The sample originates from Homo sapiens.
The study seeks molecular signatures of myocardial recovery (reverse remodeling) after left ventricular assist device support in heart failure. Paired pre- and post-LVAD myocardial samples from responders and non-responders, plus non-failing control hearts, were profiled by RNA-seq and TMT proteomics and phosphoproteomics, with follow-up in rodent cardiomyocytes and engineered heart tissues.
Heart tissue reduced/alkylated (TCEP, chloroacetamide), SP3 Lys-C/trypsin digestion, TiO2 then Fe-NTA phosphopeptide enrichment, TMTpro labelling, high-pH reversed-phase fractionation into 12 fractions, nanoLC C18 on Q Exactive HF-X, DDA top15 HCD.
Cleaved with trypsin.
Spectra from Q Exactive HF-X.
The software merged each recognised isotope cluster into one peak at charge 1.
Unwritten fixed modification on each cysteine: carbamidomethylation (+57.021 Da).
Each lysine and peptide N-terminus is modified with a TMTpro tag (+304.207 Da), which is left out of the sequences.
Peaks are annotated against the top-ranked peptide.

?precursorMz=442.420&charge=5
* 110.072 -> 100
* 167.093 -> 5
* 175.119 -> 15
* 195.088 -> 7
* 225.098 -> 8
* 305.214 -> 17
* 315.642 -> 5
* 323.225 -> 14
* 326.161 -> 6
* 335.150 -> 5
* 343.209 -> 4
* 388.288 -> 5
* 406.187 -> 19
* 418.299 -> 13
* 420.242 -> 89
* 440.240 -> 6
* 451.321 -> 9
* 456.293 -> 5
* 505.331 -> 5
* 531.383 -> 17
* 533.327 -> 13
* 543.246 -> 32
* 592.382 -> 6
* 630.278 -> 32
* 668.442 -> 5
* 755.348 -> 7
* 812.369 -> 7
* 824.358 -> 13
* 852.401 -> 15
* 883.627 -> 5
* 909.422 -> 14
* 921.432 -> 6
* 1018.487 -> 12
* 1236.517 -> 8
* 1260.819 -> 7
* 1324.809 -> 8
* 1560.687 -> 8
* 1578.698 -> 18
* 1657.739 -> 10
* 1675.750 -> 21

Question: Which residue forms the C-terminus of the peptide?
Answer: R = arginine.

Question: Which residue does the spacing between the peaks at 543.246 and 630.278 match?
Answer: A difference of 87.032 is observed; it matches serine (S), residue mass 87.032.

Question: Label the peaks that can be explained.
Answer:
mz,ion
175.119,y1 +R
335.150,y2 +C
406.187,y3 +A
543.246,y4 +H
630.278,y5 +S
315.642,y5++
824.358,y7 +GH
1236.517,y11
1578.698,y13 +WR
1675.750,y14 +P
420.242,b1 +D
533.327,b2 +L
1560.687,y13-H2O
1657.739,y14-H2O
505.331,a2
167.093,internal-GH-CO
195.088,internal-GH
225.098,internal-HS
440.240,internal-PWR
110.072,imm H
305.214,tag ion

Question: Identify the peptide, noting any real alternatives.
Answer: DLPWRPAEDGHSHACR, 99%

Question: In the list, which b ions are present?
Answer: b1 and b2.

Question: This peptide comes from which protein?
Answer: Laminin subunit beta-2 (LAMB2, P55268), residues 330 to 345.

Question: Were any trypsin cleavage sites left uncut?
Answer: Missed cleavages: none.

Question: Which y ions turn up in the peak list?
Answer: y1, y2, y3, y4, y5, y7, y11, y13 and y14.